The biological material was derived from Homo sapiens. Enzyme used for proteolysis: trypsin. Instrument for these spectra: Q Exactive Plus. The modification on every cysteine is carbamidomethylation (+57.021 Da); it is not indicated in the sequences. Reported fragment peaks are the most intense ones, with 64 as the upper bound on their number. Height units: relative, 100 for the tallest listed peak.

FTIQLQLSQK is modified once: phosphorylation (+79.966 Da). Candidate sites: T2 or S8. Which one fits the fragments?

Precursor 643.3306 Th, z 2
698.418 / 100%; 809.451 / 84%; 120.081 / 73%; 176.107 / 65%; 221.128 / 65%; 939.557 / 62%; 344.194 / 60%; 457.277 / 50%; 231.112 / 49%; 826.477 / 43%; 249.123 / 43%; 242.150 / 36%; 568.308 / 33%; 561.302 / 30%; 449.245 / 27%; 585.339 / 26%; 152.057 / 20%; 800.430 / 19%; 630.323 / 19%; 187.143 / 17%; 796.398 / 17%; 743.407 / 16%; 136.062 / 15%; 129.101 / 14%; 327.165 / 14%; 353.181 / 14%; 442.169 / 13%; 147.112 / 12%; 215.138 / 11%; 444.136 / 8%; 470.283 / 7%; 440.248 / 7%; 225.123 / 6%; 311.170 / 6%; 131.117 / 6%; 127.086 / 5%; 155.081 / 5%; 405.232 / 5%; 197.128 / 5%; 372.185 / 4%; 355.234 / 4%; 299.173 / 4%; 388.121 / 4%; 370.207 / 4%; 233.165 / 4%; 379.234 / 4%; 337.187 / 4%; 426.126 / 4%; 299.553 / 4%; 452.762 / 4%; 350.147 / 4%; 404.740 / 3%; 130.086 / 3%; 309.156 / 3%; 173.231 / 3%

Position of the modification: S8. Written out: FTIQLQLS(+79.97)QK. The ion evidence from b2 at 249.123 and y6 at 796.398 matches a modified S8 and not a modification on T2.

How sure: 99%
What each peak is: 120.08 immonium F; 129.10 y1-H2O; 130.09 y1-NH3; 147.11 y1; 187.14 int(TI-CO); 197.13 int(TI-H2O); 215.14 int(TI); 221.13 a2; 231.11 b2-H2O; 242.15 int(IQ); 249.12 b2; 344.19 b3-H2O; 355.23 int(IQL); 370.21 int(QLQ); 442.17 y3; 457.28 y4-H3PO4; 470.28 y8-H3PO4++; 585.34 b5-H2O; 698.42 y6-H3PO4; 796.40 y6; 826.48 b7-H2O; 939.56 y8-H3PO4